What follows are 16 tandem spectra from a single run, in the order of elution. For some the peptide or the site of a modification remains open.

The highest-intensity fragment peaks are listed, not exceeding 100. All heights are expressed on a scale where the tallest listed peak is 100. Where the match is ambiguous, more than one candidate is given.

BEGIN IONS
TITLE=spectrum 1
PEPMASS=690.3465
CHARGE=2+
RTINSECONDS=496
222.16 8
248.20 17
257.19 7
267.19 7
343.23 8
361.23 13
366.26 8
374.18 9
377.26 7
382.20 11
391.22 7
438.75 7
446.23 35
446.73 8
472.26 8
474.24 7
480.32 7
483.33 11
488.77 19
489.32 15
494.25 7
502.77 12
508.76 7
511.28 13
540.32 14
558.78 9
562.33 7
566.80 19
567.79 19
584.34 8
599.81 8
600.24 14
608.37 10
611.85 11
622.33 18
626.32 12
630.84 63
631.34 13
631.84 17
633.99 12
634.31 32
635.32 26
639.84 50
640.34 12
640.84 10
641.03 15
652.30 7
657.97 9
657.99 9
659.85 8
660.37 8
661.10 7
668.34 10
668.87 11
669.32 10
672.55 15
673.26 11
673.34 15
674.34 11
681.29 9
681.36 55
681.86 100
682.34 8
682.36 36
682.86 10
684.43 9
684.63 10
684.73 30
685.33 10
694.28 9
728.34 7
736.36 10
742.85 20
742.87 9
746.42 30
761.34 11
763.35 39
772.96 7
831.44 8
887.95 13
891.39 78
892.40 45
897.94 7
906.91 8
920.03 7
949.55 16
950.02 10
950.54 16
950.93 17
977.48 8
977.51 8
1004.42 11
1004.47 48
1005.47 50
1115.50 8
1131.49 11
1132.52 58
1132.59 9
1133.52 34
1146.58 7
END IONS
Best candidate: YARQDEQLQKT - 99%
Formula: C58H94N18O21
Organism: Homo sapiens
Peak assignments:
248.20 → y2
374.18 → b3-17
391.22 → b3
446.23 → b7^2
472.26 → y4-17
489.32 → y4
599.81 → y10-18^2
630.84 → b10^2
634.31 → b5
681.36 → precursor-18^2
728.34 → y6-18
746.42 → y6
763.35 → b6
891.39 → b7
892.40 → b7 13C
1004.47 → b8
1115.50 → b9-17
1132.52 → b9

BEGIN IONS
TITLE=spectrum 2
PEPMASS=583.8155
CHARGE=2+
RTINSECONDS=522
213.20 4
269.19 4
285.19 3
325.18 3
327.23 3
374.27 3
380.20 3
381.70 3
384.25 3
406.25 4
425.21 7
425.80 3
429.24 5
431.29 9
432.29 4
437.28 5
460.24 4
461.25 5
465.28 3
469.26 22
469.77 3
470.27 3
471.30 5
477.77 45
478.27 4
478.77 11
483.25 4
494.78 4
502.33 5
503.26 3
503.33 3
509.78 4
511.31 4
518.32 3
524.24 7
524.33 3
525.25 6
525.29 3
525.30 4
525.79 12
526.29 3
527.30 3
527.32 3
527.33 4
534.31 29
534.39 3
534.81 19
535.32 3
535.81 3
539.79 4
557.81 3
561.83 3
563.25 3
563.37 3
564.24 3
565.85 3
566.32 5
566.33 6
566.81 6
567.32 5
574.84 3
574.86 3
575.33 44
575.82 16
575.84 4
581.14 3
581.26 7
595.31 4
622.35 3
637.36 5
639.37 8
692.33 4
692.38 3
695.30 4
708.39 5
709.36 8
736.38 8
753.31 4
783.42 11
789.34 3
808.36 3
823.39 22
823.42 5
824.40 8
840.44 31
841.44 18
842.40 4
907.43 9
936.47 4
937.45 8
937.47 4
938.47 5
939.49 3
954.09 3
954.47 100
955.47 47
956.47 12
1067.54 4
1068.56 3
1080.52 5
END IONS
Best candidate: VINGGSHAGNKL - 99%
Formula: C49H83N17O16
Peak assignments:
213.20 → b2
327.23 → b3
374.27 → y3
384.25 → b4
431.29 → y4
477.77 → y10^2
502.33 → y5
511.31 → b6-17
534.31 → y11^2
622.35 → y6-17
639.37 → y6
709.36 → y7-17
736.38 → b8
783.42 → y8
823.39 → y9-17
840.44 → y9
841.44 → y9 13C
907.43 → b10
936.47 → y10-18
937.45 → y10-17
954.47 → y10
955.47 → y10 13C
1067.54 → y11
1068.56 → y11 13C

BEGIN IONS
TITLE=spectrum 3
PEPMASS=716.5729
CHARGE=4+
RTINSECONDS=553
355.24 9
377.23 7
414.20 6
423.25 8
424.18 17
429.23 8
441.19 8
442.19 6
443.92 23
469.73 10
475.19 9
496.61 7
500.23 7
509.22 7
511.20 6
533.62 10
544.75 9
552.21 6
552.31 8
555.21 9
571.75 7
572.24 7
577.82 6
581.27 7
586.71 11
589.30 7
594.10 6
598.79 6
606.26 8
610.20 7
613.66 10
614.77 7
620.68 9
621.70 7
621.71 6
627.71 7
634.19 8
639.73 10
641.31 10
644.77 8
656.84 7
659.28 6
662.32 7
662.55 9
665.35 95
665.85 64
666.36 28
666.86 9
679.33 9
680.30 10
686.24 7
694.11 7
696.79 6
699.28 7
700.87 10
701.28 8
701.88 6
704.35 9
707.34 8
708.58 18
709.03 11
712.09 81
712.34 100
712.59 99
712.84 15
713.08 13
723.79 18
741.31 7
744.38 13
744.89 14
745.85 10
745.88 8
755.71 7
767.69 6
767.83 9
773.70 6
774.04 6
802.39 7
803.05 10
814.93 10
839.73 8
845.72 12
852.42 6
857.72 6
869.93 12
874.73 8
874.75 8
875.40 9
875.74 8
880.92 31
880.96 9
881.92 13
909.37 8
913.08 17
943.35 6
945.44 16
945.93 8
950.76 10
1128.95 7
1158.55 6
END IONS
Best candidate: QNSESGEKNEGSESAPEGQAQQRRPY - 99%
Formula: C114H179N39O48
Organism: Homo sapiens
Peak assignments:
441.19 → b4-18
552.31 → b10^2 or y9^2
665.35 → y11^2
700.87 → y12^2
712.34 → precursor-18^4
744.38 → y13^2
767.83 → b15^2
852.42 → y15^2
880.92 → y16^2 or b17^2
909.37 → b18^2
945.44 → y17^2

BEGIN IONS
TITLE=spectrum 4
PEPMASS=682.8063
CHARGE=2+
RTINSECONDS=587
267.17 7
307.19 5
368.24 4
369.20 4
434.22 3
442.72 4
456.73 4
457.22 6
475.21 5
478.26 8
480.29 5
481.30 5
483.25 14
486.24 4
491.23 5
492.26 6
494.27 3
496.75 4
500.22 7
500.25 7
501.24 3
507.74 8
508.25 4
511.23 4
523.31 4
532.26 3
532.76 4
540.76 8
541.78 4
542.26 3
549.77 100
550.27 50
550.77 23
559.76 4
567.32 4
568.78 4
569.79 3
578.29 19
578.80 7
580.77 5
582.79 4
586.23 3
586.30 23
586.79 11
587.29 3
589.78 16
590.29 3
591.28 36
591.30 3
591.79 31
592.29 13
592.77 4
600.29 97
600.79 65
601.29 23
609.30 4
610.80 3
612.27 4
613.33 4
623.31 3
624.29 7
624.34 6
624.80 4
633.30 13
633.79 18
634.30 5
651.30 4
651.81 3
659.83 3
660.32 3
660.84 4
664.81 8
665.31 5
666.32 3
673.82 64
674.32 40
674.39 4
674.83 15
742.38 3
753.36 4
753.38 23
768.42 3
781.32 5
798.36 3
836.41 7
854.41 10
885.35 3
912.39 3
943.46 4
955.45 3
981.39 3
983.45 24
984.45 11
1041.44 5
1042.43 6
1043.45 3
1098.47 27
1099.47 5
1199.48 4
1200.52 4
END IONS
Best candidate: VSHRSGETEDTF - 99%
Formula: C56H85N17O23
Peak assignments:
267.17 → y2
480.29 → b4
511.23 → y4
549.77 → b10^2
550.27 → b5-17
567.32 → b5
589.78 → y10^2
600.29 → b11^2
612.27 → y5
624.29 → b6
633.30 → y11^2
673.82 → precursor-18^2
753.38 → b7
798.36 → y7
836.41 → b8-18
854.41 → b8
885.35 → y8
983.45 → b9
984.45 → b9 13C
1041.44 → y9
1098.47 → b10
1099.47 → b10 13C
1199.48 → b11

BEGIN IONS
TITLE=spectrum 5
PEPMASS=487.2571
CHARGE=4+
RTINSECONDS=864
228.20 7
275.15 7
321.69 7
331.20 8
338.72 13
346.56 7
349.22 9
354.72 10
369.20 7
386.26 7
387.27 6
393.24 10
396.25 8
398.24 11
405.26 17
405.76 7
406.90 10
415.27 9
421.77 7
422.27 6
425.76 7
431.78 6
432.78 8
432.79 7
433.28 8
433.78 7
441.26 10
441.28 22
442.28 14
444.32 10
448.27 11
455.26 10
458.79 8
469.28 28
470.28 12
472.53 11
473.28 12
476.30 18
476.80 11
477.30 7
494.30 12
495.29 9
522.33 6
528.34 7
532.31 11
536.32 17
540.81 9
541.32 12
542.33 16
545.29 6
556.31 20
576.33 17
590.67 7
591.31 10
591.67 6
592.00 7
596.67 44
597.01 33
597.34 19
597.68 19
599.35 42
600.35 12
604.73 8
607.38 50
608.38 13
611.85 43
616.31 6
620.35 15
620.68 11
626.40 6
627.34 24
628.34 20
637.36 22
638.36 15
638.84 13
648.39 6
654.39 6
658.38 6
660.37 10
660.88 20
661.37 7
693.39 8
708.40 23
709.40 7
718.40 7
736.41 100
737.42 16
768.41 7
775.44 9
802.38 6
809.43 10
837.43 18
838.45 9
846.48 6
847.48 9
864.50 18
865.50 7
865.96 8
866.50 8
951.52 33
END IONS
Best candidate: SAPRSGAPAAESKEIVRGY - 99%
Formula: C83H136N26O28
Organism: Homo sapiens
Peak assignments:
228.20 → a3
398.24 → b9^2
476.30 → y4-18 or y8^2
494.30 → y4
540.81 → y9^2
556.31 → b6
576.33 → y10^2
596.67 → y17^3
599.35 → a7
607.38 → y5
608.38 → y5 13C
611.85 → y11^2
627.34 → b7
660.37 → y12^2
736.41 → y6
737.42 → y6 13C
847.48 → y7-17
864.50 → y7
865.50 → y7 13C
866.50 → b10
951.52 → y8

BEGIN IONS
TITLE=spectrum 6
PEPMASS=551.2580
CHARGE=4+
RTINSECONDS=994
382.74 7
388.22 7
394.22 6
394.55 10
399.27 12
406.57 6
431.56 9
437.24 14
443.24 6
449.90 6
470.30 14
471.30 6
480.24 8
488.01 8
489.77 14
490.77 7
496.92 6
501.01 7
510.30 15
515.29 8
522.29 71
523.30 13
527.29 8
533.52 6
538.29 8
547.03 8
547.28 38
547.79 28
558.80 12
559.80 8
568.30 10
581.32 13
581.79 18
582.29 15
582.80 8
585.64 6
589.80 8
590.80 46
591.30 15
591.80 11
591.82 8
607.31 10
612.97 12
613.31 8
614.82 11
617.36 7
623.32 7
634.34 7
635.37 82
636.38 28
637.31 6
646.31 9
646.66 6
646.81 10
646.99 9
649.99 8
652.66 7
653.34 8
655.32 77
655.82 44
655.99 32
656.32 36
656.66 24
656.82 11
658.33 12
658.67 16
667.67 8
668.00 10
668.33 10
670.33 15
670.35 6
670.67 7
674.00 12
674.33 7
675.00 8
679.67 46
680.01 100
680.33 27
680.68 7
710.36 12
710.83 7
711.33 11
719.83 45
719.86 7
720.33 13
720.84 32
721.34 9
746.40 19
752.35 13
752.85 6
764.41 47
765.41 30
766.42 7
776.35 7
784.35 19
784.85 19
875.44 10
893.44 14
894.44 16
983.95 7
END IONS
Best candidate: MARKM(ox)KDTDSEEEIREAF - 55% / M(ox)ARKMKDTDSEEEIREAF - 45%
The site of the modification is ambiguous.
Organism: Homo sapiens
Peak assignments, assuming the first:
470.30 → b4-17
471.30 → b4-17 13C
489.77 → b8^2
522.29 → y4
523.30 → y4 13C
590.80 → b10^2
612.97 → y10^2
634.34 → b5
635.37 → y5
636.38 → y5 13C
655.32 → b11^2
680.01 → b17^3
719.83 → b12^2
764.41 → y6
765.41 → y6 13C
784.35 → b13^2
893.44 → y7

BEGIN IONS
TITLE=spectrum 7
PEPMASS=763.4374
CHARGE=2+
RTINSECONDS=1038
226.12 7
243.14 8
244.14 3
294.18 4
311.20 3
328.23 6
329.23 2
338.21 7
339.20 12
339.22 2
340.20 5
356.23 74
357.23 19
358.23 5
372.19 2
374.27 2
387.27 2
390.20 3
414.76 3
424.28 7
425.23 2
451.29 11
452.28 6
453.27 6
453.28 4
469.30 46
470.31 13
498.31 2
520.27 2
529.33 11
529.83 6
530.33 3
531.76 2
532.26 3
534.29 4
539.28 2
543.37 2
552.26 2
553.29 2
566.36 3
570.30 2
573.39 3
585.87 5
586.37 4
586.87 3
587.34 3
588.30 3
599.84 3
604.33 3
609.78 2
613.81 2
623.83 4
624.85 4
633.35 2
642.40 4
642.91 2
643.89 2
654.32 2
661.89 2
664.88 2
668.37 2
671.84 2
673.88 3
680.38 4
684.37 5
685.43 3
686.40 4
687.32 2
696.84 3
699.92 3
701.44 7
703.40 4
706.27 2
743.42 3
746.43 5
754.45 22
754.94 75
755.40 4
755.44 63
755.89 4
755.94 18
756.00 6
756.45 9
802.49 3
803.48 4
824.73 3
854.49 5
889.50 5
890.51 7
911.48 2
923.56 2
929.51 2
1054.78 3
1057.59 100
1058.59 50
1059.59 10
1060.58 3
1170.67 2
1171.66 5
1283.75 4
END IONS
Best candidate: QNIIPASTGAAKAVGK - 99%
Formula: C66H116N20O21
Organism: Homo sapiens
Peak assignments:
226.12 → b2-17
243.14 → b2
328.23 → a3
338.21 → b3-18
339.20 → b3-17
356.23 → b3
374.27 → y4
451.29 → b4-18
469.30 → b4
470.31 → b4 13C
529.33 → y12^2
566.36 → b5
573.39 → y6
701.44 → y8
754.45 → precursor-18^2
802.49 → y9
889.50 → y10
1057.59 → y12
1058.59 → y12 13C
1170.67 → y13
1283.75 → y14

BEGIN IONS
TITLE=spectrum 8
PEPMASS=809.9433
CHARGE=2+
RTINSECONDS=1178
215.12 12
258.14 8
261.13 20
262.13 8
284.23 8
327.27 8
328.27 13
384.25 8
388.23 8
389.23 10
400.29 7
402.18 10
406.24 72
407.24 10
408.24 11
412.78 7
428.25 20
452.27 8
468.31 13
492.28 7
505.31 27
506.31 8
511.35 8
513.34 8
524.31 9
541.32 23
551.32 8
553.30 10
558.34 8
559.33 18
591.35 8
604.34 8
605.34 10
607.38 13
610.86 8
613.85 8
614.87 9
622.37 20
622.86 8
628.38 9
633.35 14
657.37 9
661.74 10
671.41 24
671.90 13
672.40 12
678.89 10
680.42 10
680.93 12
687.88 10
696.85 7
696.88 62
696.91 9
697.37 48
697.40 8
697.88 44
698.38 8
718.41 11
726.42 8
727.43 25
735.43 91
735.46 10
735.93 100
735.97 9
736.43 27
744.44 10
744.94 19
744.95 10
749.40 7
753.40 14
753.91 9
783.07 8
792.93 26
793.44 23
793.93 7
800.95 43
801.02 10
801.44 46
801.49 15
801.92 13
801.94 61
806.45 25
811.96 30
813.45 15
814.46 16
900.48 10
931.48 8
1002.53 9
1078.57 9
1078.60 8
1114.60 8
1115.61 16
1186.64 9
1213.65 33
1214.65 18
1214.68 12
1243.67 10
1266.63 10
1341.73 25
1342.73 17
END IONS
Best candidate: LLGAGESGKSTIVKQM - 99%
Formula: C69H123N19O23S
Peak assignments:
261.13 → y2-17
284.23 → b3
327.27 → a4
384.25 → a5
388.23 → y3-18
389.23 → y3-17
406.24 → y3
407.24 → y3 13C
505.31 → y4
506.31 → y4 13C
513.34 → a6
541.32 → b6
604.34 → y11^2
628.38 → b7
657.37 → a8
696.88 → y14^2
735.43 → b15^2
753.40 → y15^2
800.95 → precursor-18^2
806.45 → y7
813.45 → b9
900.48 → b10
1078.57 → y10
1114.60 → b12
1213.65 → b13
1214.65 → b13 13C
1341.73 → b14
1342.73 → b14 13C

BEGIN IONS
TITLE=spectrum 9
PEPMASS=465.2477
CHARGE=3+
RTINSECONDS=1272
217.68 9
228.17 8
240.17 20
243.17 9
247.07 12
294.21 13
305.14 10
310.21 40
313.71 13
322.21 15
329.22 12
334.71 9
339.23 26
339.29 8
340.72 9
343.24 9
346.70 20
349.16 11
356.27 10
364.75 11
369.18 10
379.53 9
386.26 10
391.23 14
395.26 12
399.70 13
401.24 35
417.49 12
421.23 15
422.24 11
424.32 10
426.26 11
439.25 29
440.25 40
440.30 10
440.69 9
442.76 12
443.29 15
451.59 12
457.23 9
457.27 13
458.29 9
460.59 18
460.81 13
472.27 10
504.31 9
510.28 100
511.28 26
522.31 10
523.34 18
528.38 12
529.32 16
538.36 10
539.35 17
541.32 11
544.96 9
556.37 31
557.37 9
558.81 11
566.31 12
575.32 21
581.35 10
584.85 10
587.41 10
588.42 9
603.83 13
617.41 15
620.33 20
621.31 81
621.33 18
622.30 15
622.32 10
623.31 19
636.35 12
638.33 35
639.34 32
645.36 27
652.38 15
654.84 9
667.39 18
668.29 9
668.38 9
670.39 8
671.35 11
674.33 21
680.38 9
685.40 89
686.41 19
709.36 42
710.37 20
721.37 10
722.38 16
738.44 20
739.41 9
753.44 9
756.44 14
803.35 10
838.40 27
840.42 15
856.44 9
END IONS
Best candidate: NLKSLEAQAEKY - 99%
Formula: C61H100N16O21
Peak assignments:
228.17 → b2
310.21 → y2
339.23 → b3-17
343.24 → b6^2
356.27 → b3
426.26 → b4-17
439.25 → y3
442.76 → b8^2
443.29 → b4
510.28 → y4
511.28 → y4 13C
538.36 → b5-18
539.35 → b5-17
556.37 → b5
557.37 → b5 13C
620.33 → y5-18
621.31 → y5-17
638.33 → y5
685.40 → b6
686.41 → b6 13C
709.36 → y6
710.37 → y6 13C
756.44 → b7
838.40 → y7

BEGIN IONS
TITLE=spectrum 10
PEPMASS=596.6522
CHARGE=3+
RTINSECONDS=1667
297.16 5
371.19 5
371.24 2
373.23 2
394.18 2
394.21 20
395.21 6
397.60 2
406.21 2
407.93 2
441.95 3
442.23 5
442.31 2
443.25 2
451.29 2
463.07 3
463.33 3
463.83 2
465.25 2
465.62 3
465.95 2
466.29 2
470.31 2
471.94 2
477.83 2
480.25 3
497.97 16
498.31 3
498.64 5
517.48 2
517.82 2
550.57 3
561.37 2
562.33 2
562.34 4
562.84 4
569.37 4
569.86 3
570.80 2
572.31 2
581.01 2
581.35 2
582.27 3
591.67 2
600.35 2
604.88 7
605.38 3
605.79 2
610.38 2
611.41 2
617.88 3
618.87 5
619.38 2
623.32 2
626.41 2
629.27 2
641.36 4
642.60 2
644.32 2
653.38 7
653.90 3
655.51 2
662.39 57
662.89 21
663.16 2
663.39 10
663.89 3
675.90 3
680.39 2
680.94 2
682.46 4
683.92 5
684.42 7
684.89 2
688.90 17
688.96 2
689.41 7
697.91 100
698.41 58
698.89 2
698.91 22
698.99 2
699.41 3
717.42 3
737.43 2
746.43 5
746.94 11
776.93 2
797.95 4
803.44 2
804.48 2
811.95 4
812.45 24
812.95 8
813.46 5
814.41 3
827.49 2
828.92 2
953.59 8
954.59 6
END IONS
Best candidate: GGAKRVIISAPSADAPMF - 99%
Formula: C79H130N22O23S
Organism: Homo sapiens
Peak assignments:
394.21 → y3
395.21 → y3 13C
465.25 → y4
470.31 → b5
497.97 → b16^3
662.39 → b14^2
682.46 → b7
688.90 → b15-18^2
697.91 → b15^2
953.59 → b10
954.59 → b10 13C

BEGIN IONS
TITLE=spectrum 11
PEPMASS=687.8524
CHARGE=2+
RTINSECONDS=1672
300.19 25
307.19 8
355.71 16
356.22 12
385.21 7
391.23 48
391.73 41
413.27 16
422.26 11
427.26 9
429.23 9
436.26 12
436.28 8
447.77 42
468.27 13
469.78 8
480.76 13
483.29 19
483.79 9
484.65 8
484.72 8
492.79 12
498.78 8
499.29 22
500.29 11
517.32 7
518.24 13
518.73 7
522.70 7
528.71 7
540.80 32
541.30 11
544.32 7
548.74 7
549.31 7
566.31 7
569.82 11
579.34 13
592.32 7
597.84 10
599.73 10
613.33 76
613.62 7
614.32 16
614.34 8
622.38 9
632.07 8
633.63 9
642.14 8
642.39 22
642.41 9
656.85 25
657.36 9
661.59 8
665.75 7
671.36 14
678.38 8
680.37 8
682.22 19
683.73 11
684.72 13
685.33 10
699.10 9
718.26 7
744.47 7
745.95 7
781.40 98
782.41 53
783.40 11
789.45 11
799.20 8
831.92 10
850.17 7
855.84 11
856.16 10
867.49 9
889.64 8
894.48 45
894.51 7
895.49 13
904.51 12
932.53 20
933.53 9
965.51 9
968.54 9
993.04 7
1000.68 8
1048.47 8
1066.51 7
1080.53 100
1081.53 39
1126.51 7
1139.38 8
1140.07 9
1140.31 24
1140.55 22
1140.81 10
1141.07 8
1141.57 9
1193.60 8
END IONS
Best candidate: RNIDNPALADIY - 99%
Formula: C60H95N17O20
Organism: Homo sapiens
Peak assignments:
356.22 → a3
391.23 → b7^2
447.77 → b8^2
499.29 → b4
540.80 → b10^2
613.33 → b5
744.47 → y7-18
781.40 → b7
782.41 → b7 13C
894.48 → b8
965.51 → b9
1080.53 → b10
1081.53 → b10 13C
1193.60 → b11

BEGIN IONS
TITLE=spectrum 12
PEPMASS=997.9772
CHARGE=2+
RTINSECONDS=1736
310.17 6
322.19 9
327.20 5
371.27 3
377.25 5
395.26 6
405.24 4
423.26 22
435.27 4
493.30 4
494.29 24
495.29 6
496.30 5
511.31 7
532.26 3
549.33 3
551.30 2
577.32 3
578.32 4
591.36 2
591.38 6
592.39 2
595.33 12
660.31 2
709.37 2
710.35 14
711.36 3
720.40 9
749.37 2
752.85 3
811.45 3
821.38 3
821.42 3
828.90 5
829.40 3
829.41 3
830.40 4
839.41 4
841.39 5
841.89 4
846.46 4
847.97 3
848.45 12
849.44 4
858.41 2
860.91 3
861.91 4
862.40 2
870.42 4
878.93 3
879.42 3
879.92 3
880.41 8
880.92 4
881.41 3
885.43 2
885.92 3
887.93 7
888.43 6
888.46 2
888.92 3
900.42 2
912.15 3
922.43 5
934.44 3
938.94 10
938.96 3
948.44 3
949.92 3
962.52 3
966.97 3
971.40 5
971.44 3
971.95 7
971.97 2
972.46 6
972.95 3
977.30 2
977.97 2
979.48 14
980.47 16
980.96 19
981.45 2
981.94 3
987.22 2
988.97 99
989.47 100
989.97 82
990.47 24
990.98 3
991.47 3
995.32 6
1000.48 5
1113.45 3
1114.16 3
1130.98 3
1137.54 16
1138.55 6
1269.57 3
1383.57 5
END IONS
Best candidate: QPTLATDMGTMQERITTT - 99%
Formula: C81H139N23O31S2
Organism: Homo sapiens
Peak assignments:
310.17 → b3-17
322.19 → y3
327.20 → b3
423.26 → b4-17
435.27 → y4
493.30 → b5-18
494.29 → b5-17
495.29 → b5-17 13C
511.31 → b5
591.38 → y5
592.39 → y5 13C
595.33 → b6-17
709.37 → b7-18
710.35 → b7-17
711.36 → b7-17 13C
720.40 → y6
841.39 → b8-17
848.45 → y7
849.44 → y7 13C
858.41 → b8
938.94 → b17^2
962.52 → y8-17
979.48 → y8
989.47 → precursor-18^2
1137.54 → y10
1138.55 → y10 13C
1383.57 → y12

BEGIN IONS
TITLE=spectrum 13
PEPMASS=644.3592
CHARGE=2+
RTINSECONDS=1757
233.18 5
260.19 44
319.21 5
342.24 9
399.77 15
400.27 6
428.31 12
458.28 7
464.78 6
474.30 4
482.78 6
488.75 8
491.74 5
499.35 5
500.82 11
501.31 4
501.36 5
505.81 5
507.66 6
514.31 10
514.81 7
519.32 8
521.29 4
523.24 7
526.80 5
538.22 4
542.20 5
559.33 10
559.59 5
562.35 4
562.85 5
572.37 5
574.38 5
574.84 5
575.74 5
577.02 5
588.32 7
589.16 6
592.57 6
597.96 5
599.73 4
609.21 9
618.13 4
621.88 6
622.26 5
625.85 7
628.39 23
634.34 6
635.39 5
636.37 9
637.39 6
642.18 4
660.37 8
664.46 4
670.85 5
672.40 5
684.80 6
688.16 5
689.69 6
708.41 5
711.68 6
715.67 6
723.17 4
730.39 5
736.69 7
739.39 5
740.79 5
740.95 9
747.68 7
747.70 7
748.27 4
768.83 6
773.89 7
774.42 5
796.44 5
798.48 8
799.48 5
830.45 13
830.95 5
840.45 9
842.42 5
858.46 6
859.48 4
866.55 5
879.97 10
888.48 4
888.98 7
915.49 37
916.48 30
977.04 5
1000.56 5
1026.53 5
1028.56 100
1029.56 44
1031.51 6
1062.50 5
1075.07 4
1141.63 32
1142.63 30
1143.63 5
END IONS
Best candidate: KSVLAETEGILQ - 99%
Formula: C56H98N14O20
Organism: Homo sapiens
Peak assignments:
260.19 → y2
400.27 → a4
428.31 → b4
499.35 → b5
559.33 → y5
628.39 → b6
660.37 → y6
830.45 → a8
840.45 → b8-18
842.42 → y8-18
858.46 → b8
859.48 → b8 13C
915.49 → b9
1028.56 → b10
1029.56 → b10 13C
1141.63 → b11

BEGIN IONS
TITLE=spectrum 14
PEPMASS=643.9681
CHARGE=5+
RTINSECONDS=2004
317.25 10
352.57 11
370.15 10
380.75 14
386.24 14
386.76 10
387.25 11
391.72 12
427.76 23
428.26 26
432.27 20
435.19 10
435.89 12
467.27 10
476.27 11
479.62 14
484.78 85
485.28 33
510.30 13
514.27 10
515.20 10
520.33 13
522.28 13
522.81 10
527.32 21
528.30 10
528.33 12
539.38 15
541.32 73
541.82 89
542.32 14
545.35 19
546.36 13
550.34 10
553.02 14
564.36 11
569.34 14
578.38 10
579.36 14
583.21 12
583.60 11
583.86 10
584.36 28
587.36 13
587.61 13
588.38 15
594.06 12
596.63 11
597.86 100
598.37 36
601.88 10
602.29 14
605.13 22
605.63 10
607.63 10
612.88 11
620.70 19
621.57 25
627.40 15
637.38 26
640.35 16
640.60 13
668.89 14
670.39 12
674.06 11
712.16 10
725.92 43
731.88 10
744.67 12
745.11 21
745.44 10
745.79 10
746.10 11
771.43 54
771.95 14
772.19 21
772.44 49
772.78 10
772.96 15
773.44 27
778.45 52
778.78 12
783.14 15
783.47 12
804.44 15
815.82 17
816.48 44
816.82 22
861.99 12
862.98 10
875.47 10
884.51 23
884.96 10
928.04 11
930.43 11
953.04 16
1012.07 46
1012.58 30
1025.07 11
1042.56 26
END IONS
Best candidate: RDGRGALQNIIPASTGAAKAVGKVIPELN(deam)GKL - 95%
Formula: C140H243N43O43
Organism: Homo sapiens
Peak assignments:
484.78 → b9^2
541.32 → b10^2
597.86 → b11^2
674.06 → y6
771.43 → y7
804.44 → b16^2
1012.07 → y21^2

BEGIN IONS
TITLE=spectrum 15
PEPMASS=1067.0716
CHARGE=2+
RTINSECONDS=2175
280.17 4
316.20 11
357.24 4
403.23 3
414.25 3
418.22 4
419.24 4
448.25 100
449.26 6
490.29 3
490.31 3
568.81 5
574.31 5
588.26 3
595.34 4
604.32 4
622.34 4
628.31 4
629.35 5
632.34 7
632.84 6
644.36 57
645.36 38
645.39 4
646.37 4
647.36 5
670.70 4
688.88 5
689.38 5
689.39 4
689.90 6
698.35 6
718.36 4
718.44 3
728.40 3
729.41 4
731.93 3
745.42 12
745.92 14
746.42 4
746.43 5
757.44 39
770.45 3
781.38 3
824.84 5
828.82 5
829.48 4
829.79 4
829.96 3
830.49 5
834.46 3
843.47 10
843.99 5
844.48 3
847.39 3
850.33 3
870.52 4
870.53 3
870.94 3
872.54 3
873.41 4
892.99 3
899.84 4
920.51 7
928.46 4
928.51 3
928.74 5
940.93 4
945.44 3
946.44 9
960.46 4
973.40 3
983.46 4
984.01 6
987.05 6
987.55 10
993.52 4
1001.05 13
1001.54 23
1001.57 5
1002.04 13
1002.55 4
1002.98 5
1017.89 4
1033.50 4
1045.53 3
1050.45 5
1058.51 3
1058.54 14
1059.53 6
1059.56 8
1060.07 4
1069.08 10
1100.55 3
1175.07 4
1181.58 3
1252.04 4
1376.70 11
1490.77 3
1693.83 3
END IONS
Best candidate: RHIADLAGNSEVILPVPAFN - 90%
Formula: C96H153N27O28
Organism: Homo sapiens
Peak assignments:
280.17 → y2
448.25 → y4
449.26 → y4 13C
644.36 → y6
689.38 → b6-17
745.42 → b14^2
757.44 → y7
834.46 → b8
843.47 → b16^2
870.52 → y8
920.51 → a9
1001.54 → b19^2
1376.70 → b13

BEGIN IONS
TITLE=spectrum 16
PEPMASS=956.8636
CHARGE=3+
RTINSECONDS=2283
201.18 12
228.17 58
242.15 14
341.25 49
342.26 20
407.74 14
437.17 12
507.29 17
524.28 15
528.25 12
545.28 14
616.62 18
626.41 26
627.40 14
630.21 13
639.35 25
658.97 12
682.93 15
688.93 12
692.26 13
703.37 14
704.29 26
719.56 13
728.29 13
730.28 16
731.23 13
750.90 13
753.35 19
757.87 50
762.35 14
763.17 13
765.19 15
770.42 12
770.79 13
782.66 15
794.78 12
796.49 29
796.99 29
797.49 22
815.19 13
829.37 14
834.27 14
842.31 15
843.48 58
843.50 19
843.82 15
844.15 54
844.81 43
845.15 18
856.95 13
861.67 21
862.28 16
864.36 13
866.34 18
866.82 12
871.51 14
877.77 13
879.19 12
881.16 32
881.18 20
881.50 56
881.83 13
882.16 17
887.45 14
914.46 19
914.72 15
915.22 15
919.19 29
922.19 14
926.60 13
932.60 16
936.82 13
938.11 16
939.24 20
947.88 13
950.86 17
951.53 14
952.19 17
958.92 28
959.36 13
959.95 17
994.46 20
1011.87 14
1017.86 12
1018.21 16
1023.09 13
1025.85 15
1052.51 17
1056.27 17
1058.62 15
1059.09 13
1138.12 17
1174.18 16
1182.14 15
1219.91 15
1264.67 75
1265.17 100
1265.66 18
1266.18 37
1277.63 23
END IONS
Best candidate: unknown

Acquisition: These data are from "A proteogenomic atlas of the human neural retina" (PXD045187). Sample organism: Homo sapiens. Digest: chymotrypsin. Instrument used: timsTOF Pro 2. Low-resolution MS/MS; allow 0.5 m/z on fragment masses.